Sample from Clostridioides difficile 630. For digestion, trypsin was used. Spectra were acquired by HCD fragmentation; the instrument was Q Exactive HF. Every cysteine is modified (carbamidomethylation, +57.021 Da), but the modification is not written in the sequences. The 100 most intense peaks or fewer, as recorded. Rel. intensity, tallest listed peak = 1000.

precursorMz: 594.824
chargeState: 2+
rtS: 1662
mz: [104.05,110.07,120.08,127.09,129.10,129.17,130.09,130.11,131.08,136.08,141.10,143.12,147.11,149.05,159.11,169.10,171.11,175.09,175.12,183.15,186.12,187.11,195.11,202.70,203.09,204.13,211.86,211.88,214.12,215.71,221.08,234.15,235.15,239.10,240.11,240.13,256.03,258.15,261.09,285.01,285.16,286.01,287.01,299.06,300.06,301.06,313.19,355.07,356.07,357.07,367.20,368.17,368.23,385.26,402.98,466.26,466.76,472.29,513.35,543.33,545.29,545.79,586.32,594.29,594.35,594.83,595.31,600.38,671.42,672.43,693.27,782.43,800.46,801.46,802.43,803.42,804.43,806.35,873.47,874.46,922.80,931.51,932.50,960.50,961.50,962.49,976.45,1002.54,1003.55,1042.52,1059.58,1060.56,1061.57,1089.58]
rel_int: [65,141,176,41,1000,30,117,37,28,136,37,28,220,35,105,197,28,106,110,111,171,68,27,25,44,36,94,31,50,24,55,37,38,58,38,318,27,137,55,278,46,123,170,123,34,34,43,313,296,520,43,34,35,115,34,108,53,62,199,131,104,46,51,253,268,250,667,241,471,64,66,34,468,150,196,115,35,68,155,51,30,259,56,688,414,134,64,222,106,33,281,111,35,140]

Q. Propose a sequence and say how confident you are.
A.
1. VSAMQ(+0.98)ASPIRK	0.99

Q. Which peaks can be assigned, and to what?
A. 129.10 (y1-18), 671.42 (y6), 800.46 (y7), 240.13 (b3-18), 931.51 (y8), 600.38 (y5), 1002.54 (y9), 147.11 (y1), 513.35 (y4), 169.10 (b2-18), 801.46 (y7 13C), 1089.58 (y10), 258.15 (b3), 130.09 (y1-17), 466.26 (y8^2+), 1003.55 (y9 13C), 159.11 (a2), 545.29 (y10^2+), 187.11 (b2), 104.05 (imm. M), 672.43 (y6 13C), 466.76 (y8^2+ 13C), 545.79 (y10^2+ 13C), 130.11 (y1-18 13C)

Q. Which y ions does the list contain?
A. y1, y4, y5, y6, y7, y8, y9 and y10.

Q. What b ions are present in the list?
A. b2 and b3.